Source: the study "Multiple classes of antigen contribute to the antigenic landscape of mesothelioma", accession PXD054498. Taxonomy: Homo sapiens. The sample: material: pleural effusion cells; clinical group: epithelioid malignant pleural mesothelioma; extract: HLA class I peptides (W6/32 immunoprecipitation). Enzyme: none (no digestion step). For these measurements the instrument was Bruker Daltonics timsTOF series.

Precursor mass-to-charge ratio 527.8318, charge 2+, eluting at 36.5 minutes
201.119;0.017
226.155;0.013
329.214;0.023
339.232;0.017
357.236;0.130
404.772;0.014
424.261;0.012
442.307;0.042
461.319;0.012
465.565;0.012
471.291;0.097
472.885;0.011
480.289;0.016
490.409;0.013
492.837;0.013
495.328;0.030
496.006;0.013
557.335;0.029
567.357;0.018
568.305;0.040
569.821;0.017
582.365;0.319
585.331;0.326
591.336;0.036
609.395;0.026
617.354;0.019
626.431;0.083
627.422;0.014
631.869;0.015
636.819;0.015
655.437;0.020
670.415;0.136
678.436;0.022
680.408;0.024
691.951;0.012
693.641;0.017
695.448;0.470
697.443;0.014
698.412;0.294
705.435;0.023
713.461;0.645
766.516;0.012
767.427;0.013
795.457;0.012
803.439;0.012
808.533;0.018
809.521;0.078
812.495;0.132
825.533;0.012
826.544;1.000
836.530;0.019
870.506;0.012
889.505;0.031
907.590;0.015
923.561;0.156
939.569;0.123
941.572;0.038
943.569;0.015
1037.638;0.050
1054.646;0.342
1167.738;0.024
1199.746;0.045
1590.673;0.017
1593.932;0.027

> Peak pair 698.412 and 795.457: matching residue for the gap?
They sit 97.045 apart, and that matches proline (P) (residue mass 97.053).

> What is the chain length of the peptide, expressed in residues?
It has 9 residues.

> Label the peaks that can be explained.
626.431: y5, 713.461: y6, 826.544: y7, 585.331: b5, 698.412: b6, 795.457: b7, 923.561: b8, 339.232: y3-H2O, 695.448: y6-H2O, 808.533: y7-H2O, 809.521: y7-NH3, 404.772: y7-H2O++, 568.305: b5-NH3, 680.408: b6-H2O, 201.119: a2, 557.335: a5, 670.415: a6, 1054.646: prec, 226.155: int. PK

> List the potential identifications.
DIISRIPKI
Match probability: 98%
Could also be: none found

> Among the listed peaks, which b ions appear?
b5, b6, b7 and b8.

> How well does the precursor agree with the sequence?
Referenced to the computed m/z of 527.8346, the error is -5.3 ppm.

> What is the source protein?
DNA ligase 1 (LIG1, P18858), residues 600 to 608.